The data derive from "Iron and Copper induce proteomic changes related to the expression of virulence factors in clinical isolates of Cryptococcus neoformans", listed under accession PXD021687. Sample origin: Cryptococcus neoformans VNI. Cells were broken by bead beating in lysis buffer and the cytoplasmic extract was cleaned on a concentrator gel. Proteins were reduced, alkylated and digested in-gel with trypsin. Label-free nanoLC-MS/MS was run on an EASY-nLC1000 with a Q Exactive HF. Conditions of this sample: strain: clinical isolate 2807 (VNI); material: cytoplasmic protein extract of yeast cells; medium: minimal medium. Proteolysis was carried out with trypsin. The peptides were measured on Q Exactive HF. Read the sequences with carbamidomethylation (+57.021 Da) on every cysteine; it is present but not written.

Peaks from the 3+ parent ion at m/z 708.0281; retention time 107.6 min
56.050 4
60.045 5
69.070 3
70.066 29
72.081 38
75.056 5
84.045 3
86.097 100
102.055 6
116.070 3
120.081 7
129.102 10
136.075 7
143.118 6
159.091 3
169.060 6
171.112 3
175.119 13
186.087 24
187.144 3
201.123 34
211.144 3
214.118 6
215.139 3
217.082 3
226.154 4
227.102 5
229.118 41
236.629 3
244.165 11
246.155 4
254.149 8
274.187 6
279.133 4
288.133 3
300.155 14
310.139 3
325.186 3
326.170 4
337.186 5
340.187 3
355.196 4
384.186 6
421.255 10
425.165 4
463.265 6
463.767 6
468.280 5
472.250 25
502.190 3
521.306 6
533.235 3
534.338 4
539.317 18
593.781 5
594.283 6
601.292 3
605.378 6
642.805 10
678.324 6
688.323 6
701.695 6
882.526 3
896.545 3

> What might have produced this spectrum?
DIAPGVTLAPSM[+15.9949]SNM[+15.9949]ALFVR
Chance of being right: 0.99

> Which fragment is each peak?
60.045 S immonium, 70.066 P immonium, 72.081 V immonium, 86.097 L/I immonium, 120.081 F immonium, 175.119 y(1), 187.144 internal-TL-CO, 201.123 a(2), 215.139 internal-TL, 229.118 b(2), 254.149 internal-PGV, 274.187 y(2), 300.155 b(3), 325.186 internal-APGV, 355.196 internal-PGVT, 421.255 y(3), 468.280 internal-PGVTL, 534.338 y(4), 539.317 internal-PGVTLA, 594.283 y(10) 2+, 605.378 y(5), 642.805 y(11) 2+, 678.324 y(12) 2+

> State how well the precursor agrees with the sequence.
Calculated m/z 708.0272 implies an error of +1.2 ppm.